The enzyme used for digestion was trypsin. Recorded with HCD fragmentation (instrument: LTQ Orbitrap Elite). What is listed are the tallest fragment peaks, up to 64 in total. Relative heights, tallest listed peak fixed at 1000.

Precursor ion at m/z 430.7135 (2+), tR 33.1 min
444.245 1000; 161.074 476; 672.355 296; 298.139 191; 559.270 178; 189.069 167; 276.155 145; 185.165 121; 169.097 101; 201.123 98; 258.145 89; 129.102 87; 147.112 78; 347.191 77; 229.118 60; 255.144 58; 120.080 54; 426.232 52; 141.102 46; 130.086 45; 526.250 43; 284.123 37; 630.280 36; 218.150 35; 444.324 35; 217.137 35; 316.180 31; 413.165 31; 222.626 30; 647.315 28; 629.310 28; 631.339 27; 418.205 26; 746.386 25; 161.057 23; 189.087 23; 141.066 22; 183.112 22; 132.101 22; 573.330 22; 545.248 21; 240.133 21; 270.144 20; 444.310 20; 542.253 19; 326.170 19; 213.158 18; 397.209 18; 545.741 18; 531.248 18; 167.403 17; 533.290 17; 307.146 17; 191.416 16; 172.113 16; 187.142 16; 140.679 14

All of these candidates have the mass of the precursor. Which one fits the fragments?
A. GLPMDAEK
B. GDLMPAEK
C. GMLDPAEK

Answer C: GMLDPAEK. b and y ions matched to peaks: 3 for A, 5 for B and 8 for C.

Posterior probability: 0.99
Fragment annotation:
mz,ion
147.112,y1 +K
276.155,y2 +E
347.191,y3 +A
444.245,y4 +P
222.626,y4²⁺
559.270,y5 +D
672.355,y6 +L
189.069,b2 +GM
129.102,y1-H2O
130.086,y1-NH3
258.145,y2-H2O
426.232,y4-H2O
161.074,a2
141.102,int(PA-CO)
169.097,int(PA)
201.123,int(LD-CO)
229.118,int(LD)
284.123,int(DPA)
298.139,int(PAE)
326.170,int(LDP)
397.209,int(LDPA)
413.165,int(DPAE)